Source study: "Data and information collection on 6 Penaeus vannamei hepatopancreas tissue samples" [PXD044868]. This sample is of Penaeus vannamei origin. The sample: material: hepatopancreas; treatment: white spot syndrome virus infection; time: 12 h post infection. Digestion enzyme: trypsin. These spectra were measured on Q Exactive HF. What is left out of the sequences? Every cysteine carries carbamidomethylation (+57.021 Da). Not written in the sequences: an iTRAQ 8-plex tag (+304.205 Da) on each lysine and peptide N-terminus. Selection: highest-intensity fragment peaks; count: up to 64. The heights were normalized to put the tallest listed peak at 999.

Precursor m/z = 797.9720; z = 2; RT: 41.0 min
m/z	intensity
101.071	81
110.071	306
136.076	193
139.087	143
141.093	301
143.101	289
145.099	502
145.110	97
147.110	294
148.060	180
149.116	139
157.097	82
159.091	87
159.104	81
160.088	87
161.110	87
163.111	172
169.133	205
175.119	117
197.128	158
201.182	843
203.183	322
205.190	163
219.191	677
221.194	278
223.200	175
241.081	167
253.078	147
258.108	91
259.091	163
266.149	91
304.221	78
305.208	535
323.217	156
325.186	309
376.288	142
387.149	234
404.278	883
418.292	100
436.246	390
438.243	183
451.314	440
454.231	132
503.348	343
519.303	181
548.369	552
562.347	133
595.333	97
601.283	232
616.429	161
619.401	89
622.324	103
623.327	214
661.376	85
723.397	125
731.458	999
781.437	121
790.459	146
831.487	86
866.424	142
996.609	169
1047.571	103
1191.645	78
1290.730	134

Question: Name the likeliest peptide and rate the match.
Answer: VTGIDWAPK
Match probability: 0.99

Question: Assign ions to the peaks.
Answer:
451.314: y1+
548.369: y2+
619.401: y3+
1191.645: y8+
404.278: b1+
562.347: b3+
790.459: b5+
1047.571: b7+
376.288: a1+
159.091: immonium W
305.208: intact tag

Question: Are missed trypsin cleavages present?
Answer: Missed cleavages: none.